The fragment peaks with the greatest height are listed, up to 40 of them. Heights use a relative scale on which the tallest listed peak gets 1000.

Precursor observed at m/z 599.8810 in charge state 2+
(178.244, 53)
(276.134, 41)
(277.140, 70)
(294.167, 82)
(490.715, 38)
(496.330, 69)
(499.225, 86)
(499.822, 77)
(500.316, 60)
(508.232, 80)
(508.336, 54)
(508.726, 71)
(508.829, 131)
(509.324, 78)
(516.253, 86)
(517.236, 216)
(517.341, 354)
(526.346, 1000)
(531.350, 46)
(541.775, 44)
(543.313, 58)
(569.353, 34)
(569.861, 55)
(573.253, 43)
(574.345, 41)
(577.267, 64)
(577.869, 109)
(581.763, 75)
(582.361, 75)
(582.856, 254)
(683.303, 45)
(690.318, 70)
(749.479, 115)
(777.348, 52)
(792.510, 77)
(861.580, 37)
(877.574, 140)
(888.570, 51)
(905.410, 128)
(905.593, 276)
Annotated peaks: 517.34 b8 2+ | 905.59 y7 | 877.57 b7 | 508.83 b8-NH3 2+ | 749.48 b6 | 294.17 b2 | 792.51 y6 | 277.14 b2-NH3 | 508.34 b8-H2O 2+ | 888.57 y7-NH3 | 531.35 y8 2+
Best candidate: HRITIKKRF (99%)
Monoisotopic mass: 1197.7458 Da; Precursor error: +1.3 ppm; Share of listed intensity explained: 31%; Bond coverage: 6 of 8; Source protein: H/ACA ribonucleoprotein complex subunit 3 (NOP10, Q9NPE3); Species: Homo sapiens; Stretches of unproven order: T4-K6
Probably mixed in: GRSSQSSSQQF, 2+, precursor 599.78. Ions: 516.25 b5 | 683.30 y6 | 690.32 b7 | 777.35 b8 | 905.41 b9

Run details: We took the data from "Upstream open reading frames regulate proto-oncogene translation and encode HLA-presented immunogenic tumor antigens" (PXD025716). Source organism: Homo sapiens. Conditions of this sample: material: CD34-enriched hematopoietic progenitor cells from mobilized blood; clinical group: benign (no hematological malignancy); extract: HLA class I peptides (W6/32 immunoaffinity); method: nano-LC-MS/MS, Orbitrap Fusion Lumos, CID, positive. Data were acquired on peptides that had not been treated with a protease. These are CID spectra.